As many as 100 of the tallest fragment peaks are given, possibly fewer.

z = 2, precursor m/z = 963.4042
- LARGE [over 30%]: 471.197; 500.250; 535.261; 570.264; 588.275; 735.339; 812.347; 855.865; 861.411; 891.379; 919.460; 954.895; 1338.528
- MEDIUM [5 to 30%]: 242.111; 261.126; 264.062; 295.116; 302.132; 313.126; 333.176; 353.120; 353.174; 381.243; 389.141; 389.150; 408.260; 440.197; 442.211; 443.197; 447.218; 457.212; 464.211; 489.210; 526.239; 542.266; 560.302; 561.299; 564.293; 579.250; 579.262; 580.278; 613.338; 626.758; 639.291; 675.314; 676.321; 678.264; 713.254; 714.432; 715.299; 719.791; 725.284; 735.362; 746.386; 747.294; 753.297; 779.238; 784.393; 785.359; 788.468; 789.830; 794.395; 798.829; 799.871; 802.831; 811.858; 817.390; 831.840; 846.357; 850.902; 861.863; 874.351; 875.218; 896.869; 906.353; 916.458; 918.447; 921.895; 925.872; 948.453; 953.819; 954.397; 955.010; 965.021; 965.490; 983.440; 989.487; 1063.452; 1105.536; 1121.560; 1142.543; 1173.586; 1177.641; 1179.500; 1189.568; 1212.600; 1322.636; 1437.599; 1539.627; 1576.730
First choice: GSWGTVC(+57.02)DDSWDLNDAK (firm, 99%)
Modified residues: carbamidomethylation on C7
Calculated mass: 1924.7898 Da
Precursor mass error: +2.1 ppm
Bond coverage: 9 of 16
Organism: Mus musculus
Fragment assignments: b3-H2O+ = 313.126 | y3+ = 333.176 | y4+ = 447.218 | b5-H2O+ = 471.197 | b5+ = 489.210 | y5+ = 560.302 | b6-H2O+ = 570.264 | b6+ = 588.275 | y14-NH3++ = 789.830 | y7+ = 861.411 | y15++ = 891.379 | y16-H2O++ = 925.872 | y8+ = 948.453 | precursor-H2O++ = 954.397 | precursor-NH3++ = 954.895 | y9+ = 1063.452 | y11+ = 1338.528 | y12+ = 1437.599

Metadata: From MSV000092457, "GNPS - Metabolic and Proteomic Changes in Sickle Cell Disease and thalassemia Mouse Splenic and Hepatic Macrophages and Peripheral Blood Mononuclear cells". Sample source (organism): Mus musculus. Sample conditions: material: spleen macrophages; health: beta-thalassemia; genotype: Hbbth3/+ (heterozygous beta1/beta2 globin deletion). Proteolysis was carried out with trypsin. Acquisition instrument: timsTOF Pro 2.